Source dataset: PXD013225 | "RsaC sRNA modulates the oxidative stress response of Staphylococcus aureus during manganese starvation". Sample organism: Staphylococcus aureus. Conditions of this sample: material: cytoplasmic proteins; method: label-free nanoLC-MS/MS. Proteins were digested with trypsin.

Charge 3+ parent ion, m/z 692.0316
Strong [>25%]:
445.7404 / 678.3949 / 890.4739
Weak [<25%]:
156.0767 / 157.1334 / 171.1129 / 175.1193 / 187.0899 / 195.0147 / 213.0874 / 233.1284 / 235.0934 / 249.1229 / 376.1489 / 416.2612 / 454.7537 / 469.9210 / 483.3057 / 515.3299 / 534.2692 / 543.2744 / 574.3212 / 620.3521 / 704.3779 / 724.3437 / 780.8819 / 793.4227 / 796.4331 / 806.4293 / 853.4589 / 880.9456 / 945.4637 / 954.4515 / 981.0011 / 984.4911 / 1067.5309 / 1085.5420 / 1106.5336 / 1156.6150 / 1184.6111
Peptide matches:
1. IGVGRPTN(deam)GMTVPDYVLQR (highly likely)
Molecular formula: C90H148N26O28S
Error: +2.5 ppm
Intensity explained: 71%
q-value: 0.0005
From protein: Peptidyl-tRNA hydrolase (pth, Q6YP15)
Species: Staphylococcus aureus
Precursor neutral mass: 2073.073 Da
Order not fixed by the main ion series: V3-R5, P6-N8, L17-Q18
Matched peaks:
175.1193 y1 +R
416.2612 y3 +LQ
515.3299 y4 +V
678.3949 y5 +Y
793.4227 y6 +D
890.4739 y7 +P
445.7404 y7^2+
981.0011 y18^2+
171.1129 b2 +IG
483.3057 b5 +VGR
796.4331 b8 +PTN(deam)
853.4589 b9 +G
984.4911 b10 +M
1085.5420 b11 +T
543.2744 b11^2+
1184.6111 b12 +V
1067.5309 b11-18
534.2692 b11-18^2+
1156.6150 a12
213.0874 PD internal
376.1489 PDY internal